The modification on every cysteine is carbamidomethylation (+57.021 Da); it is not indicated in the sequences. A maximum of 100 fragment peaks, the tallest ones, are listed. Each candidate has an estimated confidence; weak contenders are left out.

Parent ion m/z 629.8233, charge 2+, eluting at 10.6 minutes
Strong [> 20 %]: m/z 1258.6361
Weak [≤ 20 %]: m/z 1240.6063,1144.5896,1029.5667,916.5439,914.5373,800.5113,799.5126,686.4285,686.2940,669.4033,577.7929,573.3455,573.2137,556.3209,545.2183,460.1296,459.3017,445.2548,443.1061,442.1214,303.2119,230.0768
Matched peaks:
- y2 +RK, 303.21
- y4 +GV, 459.30
- y5 +N, 573.35
- y6 +I, 686.43
- y7 +I, 799.51
- y8 +D, 914.54
- y9 +D, 1029.57
- y10 +D, 1144.59
- b2 +ND, 230.08
- b4 +DD, 460.13
- b5 +I, 573.21
- b6 +I, 686.29
- y5-17, 556.32
- y6-17, 669.40
- b4-18, 442.12
- b4-17, 443.11
- a5, 545.22
- precursor, 1258.64
Leading candidate: NDDDIINGVRK [0.99]
Modified residues: none
Elemental formula: C51H87N17O20
Theoretical neutral mass: 1257.6313 Da
Intensity explained: 93%
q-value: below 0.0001

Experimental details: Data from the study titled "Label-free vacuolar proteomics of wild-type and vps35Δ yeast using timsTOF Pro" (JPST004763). The sample comes from Saccharomyces cerevisiae. Sample details: strain: BY4741; material: isolated vacuoles; genotype: wild type; time: stationary phase. The enzyme used for digestion was trypsin. Instrument used: timsTOF Pro.